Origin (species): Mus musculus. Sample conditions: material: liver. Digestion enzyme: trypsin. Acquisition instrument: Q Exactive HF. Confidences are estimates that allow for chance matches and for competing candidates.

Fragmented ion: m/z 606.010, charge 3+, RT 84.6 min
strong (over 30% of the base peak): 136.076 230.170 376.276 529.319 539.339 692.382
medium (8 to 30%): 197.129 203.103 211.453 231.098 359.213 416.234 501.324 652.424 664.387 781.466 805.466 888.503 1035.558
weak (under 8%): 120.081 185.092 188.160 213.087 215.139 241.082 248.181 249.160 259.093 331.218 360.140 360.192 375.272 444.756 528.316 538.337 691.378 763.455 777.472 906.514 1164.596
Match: [TMT6plex]-EGLYITEEIYK[TMT6plex] - near certain
Modified residues: a TMT 6/10/11-plex tag on the N-terminus and a TMT 6/10/11-plex tag on K11
Explained intensity: 93%
Bonds covered: 10 of 10
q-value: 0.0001
Protein: Arginase-1 (Arg1, Q61176)
Order not shown by the fragments: none
Fragment assignments: [(136.08, "immonium Y"), (197.13, "internal IT-H2O"), (203.10, "internal TE-CO"), (213.09, "internal TE-H2O"), (215.14, "internal IT"), (230.17, "tag ion"), (231.10, "internal TE"), (241.08, "internal EE-H2O"), (259.09, "internal EE"), (331.22, "a1"), (359.21, "b1"), (360.14, "internal TEE"), (376.28, "y1"), (416.23, "b2"), (501.32, "a3"), (529.32, "b3"), (539.34, "y2"), (652.42, "y3"), (664.39, "a4"), (692.38, "b4"), (763.46, "y4-H2O"), (777.47, "a5"), (781.47, "y4"), (805.47, "b5"), (888.50, "b6-H2O"), (906.51, "b6"), (1035.56, "b7"), (1164.60, "b8")]